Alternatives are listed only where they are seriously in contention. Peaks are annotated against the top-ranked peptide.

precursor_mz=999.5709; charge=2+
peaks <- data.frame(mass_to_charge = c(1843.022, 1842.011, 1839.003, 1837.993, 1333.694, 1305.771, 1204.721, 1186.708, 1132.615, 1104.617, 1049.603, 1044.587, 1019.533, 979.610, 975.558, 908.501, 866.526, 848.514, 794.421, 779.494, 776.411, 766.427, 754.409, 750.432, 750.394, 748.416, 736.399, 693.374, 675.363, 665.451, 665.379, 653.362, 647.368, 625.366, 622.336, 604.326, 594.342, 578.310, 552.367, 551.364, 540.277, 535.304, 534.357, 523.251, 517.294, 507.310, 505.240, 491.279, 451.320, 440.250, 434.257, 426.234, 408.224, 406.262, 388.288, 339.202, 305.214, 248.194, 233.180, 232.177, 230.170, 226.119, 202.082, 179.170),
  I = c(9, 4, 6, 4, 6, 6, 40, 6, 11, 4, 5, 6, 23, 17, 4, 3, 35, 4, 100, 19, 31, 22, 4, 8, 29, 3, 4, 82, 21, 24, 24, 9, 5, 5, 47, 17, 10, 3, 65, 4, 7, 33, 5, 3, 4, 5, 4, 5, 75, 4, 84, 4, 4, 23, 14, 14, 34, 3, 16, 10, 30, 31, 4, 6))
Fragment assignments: int(SN) at 202.082, int(PQ) at 226.119, tag ion at 305.214, int(PQI) at 339.202, a1 at 406.262, int(PQIS) at 426.234, b1 at 434.257, int(TPQI) at 440.250, y1 at 451.320, a2 at 507.310, b2-H2O at 517.294, y2-H2O at 534.357, b2 at 535.304, int(PQISN) at 540.277, y2 at 552.367, a3 at 594.342, b3-H2O at 604.326, b3 at 622.336, int(PQISNL) at 653.362, a4 at 665.379, y3 at 665.451, b4-H2O at 675.363, b4 at 693.374, a5 at 766.427, b5-H2O at 776.411, y4 at 779.494, b5 at 794.421, y5-H2O at 848.514, y5 at 866.526, y6 at 979.610, b7 at 1019.533, a8 at 1104.617, b8 at 1132.615, y8-H2O at 1186.708, y8 at 1204.721, y9 at 1305.771, b10 at 1333.694
Possible sequences:
#1 [TMTpro]-ETSATPQISNLTK[TMTpro], probability 99%
Modified residues: a TMTpro tag on the N-terminus and a TMTpro tag on K13; Mass error: -0.9 ppm; Share of listed intensity explained: 82%; Bond coverage: 11 of 12; Precursor neutral mass: 1997.127 Da

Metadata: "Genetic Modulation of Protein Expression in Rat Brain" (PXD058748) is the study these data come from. Organism(s): Rattus norvegicus. Sample details: material: whole brain. Proteins were digested with trypsin. Peptides were fragmented with HCD and the spectra were recorded on Orbitrap Fusion.